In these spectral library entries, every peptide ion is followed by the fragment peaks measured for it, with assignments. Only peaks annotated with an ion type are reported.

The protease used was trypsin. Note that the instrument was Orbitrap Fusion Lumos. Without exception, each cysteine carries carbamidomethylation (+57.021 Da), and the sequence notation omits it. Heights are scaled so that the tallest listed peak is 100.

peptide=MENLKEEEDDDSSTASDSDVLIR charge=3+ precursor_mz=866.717
102.054 3 imm. E
104.053 13 imm. M
145.097 5 internal TA-CO
157.061 5 internal SS-H2O
173.090 4 internal TA
175.070 4 internal SS
175.118 20 y1
185.055 3 internal DS-H2O
203.066 5 internal DS
231.060 4 internal DD
233.094 20 a2
244.092 5 internal EN
259.090 3 internal EE
261.089 22 b2
271.174 5 y2-NH3
288.202 9 y2
375.132 23 b3
401.287 9 y3
460.222 8 a4
488.221 8 b4
500.353 33 y4
615.381 7 y5
674.757 6 b11++
702.412 44 y6
718.286 5 b12++
745.350 6 b6
817.438 36 y7
874.391 7 b7
886.467 5 y8-H2O
904.472 100 y8
957.504 4 y9-H2O
975.505 68 y9
1076.556 32 y10
1163.584 9 y11
1250.625 3 y12
1348.530 4 b11
Posterior probability: 99%

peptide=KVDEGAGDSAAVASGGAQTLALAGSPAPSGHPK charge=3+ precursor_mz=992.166
129.102 14 y1-H2O
244.165 15 y2
268.165 26 internal TLA-H2O
286.176 14 internal TLA
379.171 19 internal PSGH
439.229 17 y9++
547.261 27 internal PAPSGH
622.332 72 y6
790.419 80 y8
836.888 17 b19++
877.453 26 y9
930.412 22 b10
934.472 100 y10
1001.452 58 b11
1005.510 79 y11
1100.521 71 b12
1118.594 51 y12
1171.563 39 b13
1189.632 50 y13
1302.703 16 y14
1372.631 20 b16
1403.752 15 y15
1654.763 39 b19-H2O
Posterior probability: 99%

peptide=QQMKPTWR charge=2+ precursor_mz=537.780
101.071 3 a1
104.053 5 imm. M
175.119 9 y1
239.114 14 b2-H2O
240.097 12 b2-NH3
257.124 7 b2
370.152 4 b3-H2O
462.245 4 y3
464.743 3 y7-H2O++
498.249 5 b4-H2O
542.273 5 y4-NH3
559.298 100 y4
687.394 25 y5
818.433 43 y6
929.472 6 y7-NH3
946.487 4 y7
Posterior probability: 99%

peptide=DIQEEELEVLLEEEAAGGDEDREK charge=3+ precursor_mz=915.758
101.071 18 imm. Q
102.054 6 imm. E
201.123 100 a2
215.140 6 internal EL-CO
229.118 25 b2
230.115 6 internal QE-CO
240.097 7 internal QE-H2O
241.081 24 internal EE-H2O
243.133 19 internal EL
258.108 15 internal QE
259.089 15 internal EE
330.129 7 internal EEA
342.203 12 internal LEV
354.165 7 internal EEL-H2O
357.176 14 b3
370.122 13 internal EEE-H2O
372.176 17 internal EEL
388.135 7 internal EEE
432.256 14 y3
471.244 6 internal ELEV
486.221 5 b4
501.220 9 internal EEEL
676.322 20 y5
839.372 10 b7-H2O
848.365 17 y7
880.424 8 y16++
905.392 52 y8
976.435 40 y9
1047.470 31 y10
1176.507 27 y11
1305.549 32 y12
1416.592 9 y13-H2O
1434.596 48 y13
1547.678 32 y14
1660.763 33 y15
1888.875 19 y17
2389.093 11 y21
2499.150 8 y22-H2O
Posterior probability: 99%

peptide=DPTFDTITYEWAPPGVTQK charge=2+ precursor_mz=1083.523
120.081 1 imm. F
129.102 1 y1-H2O
147.112 1 y1
181.097 2 internal PT-H2O
185.091 3 a2
195.076 1 b2-H2O
199.107 2 internal PT
213.086 3 b2
230.112 2 internal TQ
252.133 1 internal PPG
254.149 1 internal PGV
257.160 1 y2-H2O
258.147 2 y2-NH3
263.102 1 internal FD
296.123 11 b3-H2O
314.133 10 b3
346.136 2 internal TFD-H2O
351.202 8 internal PPGV
364.148 3 internal TFD
376.218 7 y3
394.162 1 internal TYE
443.192 4 b4-H2O
452.249 4 internal PPGVT
461.202 11 b4
483.256 1 internal PGVTQ
532.310 3 y5
558.214 1 b5-H2O
576.229 6 b5
580.309 3 internal PPGVTQ
611.350 1 y6-H2O
629.359 12 y6
659.266 8 b6-H2O
677.274 6 b6
708.398 11 y7-H2O
726.413 100 y7
772.351 3 b7-H2O
790.357 3 b7
797.451 12 y8
891.406 2 b8
983.532 4 y9
1112.569 4 y10
1275.630 3 y11
1376.674 2 y12
Posterior probability: 99%

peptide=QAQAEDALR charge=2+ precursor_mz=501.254
101.071 27 a1
102.054 9 imm. E
112.087 6 imm. R-NH3
158.092 26 y1-NH3
172.107 16 a2
175.119 47 y1
182.092 40 b2-H2O
183.077 30 b2-NH3
200.102 19 b2
227.067 5 internal ED-H2O
245.077 25 internal ED
288.203 8 y2
310.150 11 b3-H2O
311.134 57 b3-NH3
328.163 6 b3
359.240 48 y3
392.700 14 y7-H2O++
474.266 41 y4
585.296 8 y5-H2O
603.307 62 y5
625.262 9 b6-H2O
674.344 100 y6
784.387 14 y7-H2O
785.379 42 y7-NH3
802.401 70 y7
873.445 19 y8
Posterior probability: 99%